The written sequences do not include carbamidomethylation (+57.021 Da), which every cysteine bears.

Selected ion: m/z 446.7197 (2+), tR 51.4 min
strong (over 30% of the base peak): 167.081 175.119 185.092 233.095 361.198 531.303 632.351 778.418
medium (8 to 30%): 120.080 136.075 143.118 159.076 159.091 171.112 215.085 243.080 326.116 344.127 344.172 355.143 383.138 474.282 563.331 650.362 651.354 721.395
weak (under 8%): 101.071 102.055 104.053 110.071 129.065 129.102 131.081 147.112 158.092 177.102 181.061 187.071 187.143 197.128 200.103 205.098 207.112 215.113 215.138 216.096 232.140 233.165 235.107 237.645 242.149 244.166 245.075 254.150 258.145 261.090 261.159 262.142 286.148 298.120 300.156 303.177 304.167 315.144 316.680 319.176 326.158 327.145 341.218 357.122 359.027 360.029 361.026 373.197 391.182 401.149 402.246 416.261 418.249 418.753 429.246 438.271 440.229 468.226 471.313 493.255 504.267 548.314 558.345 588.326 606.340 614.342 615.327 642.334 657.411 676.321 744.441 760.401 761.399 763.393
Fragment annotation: y1 +R = 175.119 | y2 +W = 361.198 | y3 +I = 474.282 | y4 +G = 531.303 | y5 +T = 632.351 | y5(2+) = 316.680 | y6 +M = 763.393 | b2 +EM = 261.090 | y1-NH3 = 158.092 | y2-NH3 = 344.172 | y5-H2O = 614.342 | y5-NH3 = 615.327 | y6-H2O(2+) = 373.197 | b2-H2O = 243.080 | b3-H2O = 344.127 | b4-H2O = 401.149 | a1 = 102.055 | a2 = 233.095 | TG-CO internal = 131.081 | TG internal = 159.076 | immonium M = 104.053 | immonium W = 159.091
Putative IDs:
1) EMTGIWR (very likely)
2) EMTGLWR (long shot)
Modifications: none
Elemental formula: C39H61N11O11S
Bond coverage: 6 of 6
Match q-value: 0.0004
Looks chimeric with: IGASFLQR [z=2] - b2 = 171.112 | b3 = 242.149 | y2 = 303.177 | y3 = 416.261 | y4 = 563.331 | y5 = 650.362 | y6 = 721.395 | y7 = 778.418

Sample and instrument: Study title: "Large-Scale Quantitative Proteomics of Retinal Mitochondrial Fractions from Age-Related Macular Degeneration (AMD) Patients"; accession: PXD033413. Sample organism: Homo sapiens. The sample: material: retinal pigment epithelium, organelle-enriched fraction; clinical group: no AMD (Minnesota Grading System stage 1). The proteins had been digested by trypsin. Acquisition was done on Orbitrap Fusion Lumos.